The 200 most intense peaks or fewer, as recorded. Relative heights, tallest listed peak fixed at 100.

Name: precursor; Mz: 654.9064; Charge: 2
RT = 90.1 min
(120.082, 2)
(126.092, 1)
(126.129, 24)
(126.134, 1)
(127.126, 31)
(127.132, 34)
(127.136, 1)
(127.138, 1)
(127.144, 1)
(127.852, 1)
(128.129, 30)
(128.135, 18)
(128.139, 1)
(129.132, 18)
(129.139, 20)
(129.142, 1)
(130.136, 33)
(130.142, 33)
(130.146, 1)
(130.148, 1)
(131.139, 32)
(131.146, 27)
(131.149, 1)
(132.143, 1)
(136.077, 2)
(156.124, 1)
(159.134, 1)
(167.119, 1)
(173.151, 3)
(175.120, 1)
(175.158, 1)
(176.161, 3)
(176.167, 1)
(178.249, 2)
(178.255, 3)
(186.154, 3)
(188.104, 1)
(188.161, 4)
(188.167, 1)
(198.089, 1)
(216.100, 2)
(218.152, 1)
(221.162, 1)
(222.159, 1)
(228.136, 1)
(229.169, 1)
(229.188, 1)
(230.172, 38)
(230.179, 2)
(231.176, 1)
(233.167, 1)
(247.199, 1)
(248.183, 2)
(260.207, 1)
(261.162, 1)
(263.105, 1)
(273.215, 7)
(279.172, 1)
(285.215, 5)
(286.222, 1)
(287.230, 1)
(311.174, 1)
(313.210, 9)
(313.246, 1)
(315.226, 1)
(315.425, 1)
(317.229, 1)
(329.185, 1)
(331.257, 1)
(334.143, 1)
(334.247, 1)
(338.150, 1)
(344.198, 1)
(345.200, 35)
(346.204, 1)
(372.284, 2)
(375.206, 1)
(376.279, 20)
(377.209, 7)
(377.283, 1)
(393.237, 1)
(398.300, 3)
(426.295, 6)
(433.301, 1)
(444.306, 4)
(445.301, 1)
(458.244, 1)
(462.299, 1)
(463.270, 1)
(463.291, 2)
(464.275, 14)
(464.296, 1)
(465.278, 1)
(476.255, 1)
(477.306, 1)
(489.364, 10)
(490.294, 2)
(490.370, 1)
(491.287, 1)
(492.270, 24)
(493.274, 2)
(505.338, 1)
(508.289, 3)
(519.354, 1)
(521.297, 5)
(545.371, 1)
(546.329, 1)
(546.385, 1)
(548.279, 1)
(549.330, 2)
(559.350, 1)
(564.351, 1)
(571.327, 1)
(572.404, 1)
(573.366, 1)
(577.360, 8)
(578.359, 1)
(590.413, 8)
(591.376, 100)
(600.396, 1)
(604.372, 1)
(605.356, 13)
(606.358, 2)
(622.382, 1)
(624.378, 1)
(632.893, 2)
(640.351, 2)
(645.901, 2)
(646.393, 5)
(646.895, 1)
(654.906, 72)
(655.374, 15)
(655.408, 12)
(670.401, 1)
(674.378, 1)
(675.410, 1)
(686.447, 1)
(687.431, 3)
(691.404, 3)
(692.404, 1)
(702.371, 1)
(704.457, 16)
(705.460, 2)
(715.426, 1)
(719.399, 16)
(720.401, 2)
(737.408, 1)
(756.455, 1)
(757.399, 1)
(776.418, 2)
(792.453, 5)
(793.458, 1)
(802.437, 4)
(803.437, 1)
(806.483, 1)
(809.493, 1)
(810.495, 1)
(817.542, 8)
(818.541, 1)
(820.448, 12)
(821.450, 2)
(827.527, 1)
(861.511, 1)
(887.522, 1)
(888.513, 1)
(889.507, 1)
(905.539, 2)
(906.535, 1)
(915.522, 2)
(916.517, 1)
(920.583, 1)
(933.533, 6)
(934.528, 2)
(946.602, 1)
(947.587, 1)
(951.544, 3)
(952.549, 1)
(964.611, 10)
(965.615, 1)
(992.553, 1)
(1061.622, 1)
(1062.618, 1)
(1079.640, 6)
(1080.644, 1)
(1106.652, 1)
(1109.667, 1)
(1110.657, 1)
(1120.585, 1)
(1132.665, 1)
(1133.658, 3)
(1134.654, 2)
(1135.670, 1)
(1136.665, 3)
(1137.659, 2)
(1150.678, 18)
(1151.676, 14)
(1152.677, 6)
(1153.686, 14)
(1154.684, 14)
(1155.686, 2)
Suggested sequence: [TMT6plex]-DFINTLK[TMT6plex] 99%
Modifications: a TMT 6/10/11-plex tag on the N-terminus and a TMT 6/10/11-plex tag on K7
Chemical formula: C55[13C]8H103N11[15N]2O16
Theoretical neutral mass: 1307.7855 Da
Share of listed intensity explained: 67%
Source protein: DUF1156 domain-containing protein (Dhaf_0638, B8FV57)
Residues: 671-677
Protein's organism: Desulfitobacterium hafniense
Observed mass: 1307.798 Da
Assigned peaks:
mz,ion
654.906,precursor 2+
230.172,intact tag
345.200,b_1
127.132,tag reporter
130.142,tag reporter
130.136,tag reporter
131.139,tag reporter
127.126,tag reporter
128.129,tag reporter
131.146,tag reporter
126.129,tag reporter
492.270,b_2
376.279,y_1
129.139,tag reporter
128.135,tag reporter
129.132,tag reporter
719.399,b_4
704.457,y_4
464.275,a_2
605.356,b_3
820.448,b_5
655.408,precursor 2+ 13C
964.611,y_6
489.364,y_2
590.413,y_3
817.542,y_5
577.360,a_3
933.533,b_6
792.453,a_5
646.393,precursor-NH3 2+
802.437,b_5-H2O
687.431,y_4-NH3
691.404,a_4
915.522,b_6-H2O
821.450,b_5 13C
645.901,precursor-H2O 2+
905.539,a_6
120.082,imm(F)
720.401,b_4 13C
705.460,y_4 13C
493.274,b_2 13C
606.358,b_3 13C
216.100,int(NT)
934.528,b_6 13C
233.167,int(FI-CO)
686.447,y_4-H2O
965.615,y_6 13C
231.176,intact tag 13C
346.204,b_1 13C
947.587,y_6-NH3
465.278,a_2 13C
377.283,y_1 13C
311.174,int(INT-H2O)
261.162,int(FI)
329.185,int(INT)
818.541,y_5 13C
128.139,tag reporter
127.138,tag reporter
572.404,y_3-H2O
131.149,tag reporter
490.370,y_2 13C
793.458,a_5 13C
375.206,int(FIN)
692.404,a_4 13C
646.895,precursor-NH3 2+ 13C
476.255,int(FINT)
228.136,int(IN)
130.148,tag reporter
946.602,y_6-H2O
803.437,b_5-H2O 13C
127.136,tag reporter
906.535,a_6 13C
130.146,tag reporter
578.359,a_3 13C
132.143,tag reporter 13C
198.089,int(NT-H2O)
129.142,tag reporter
126.134,tag reporter
188.104,int(NT-CO)
702.371,b_4-NH3

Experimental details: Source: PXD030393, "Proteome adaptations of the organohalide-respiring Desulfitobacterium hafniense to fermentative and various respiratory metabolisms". The sample was obtained from Desulfitobacterium hafniense DCB-2. Sample details: strain: DCB-2; material: cells; extract: OFF-Gel peptide fraction; fraction: 06. Cleaved with trypsin. Tandem mass spectra were obtained on Orbitrap Fusion Lumos by means of HCD fragmentation.